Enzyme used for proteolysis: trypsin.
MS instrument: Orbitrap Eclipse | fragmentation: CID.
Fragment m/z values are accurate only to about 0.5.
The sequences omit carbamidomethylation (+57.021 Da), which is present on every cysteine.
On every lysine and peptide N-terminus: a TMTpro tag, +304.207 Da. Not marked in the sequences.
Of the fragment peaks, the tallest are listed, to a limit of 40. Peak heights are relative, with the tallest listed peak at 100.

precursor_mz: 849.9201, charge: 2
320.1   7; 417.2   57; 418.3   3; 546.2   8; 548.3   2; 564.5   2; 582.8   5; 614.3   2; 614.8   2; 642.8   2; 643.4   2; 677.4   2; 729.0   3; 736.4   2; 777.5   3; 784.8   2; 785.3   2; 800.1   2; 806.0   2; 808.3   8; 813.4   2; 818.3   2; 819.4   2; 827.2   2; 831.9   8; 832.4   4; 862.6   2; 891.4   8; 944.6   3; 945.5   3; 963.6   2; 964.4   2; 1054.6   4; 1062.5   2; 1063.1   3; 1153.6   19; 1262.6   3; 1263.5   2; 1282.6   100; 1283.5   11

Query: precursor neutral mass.
From (m/z − 1.00728) × 2 we get 1697.826 Da.

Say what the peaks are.
320.1 is y3 +PGF, 417.2 is y4 +P, 546.2 is y5 +E, 808.3 is y7 +YV, 891.4 is b5, 1054.6 is b6 +Y, 1153.6 is b7 +V, 1282.6 is b8 +E, 418.3 is y4 iso1, 1283.5 is b8 iso1

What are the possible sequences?
DEWGVYVEPPGF
Conf.: 0.99

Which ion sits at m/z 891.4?
Identity of m/z 891.4: b5 - the first 5 residues (DEWGV), charge 1+.

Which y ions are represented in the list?
y3, y4, y5 and y7.

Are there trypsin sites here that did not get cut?
No missed cleavages.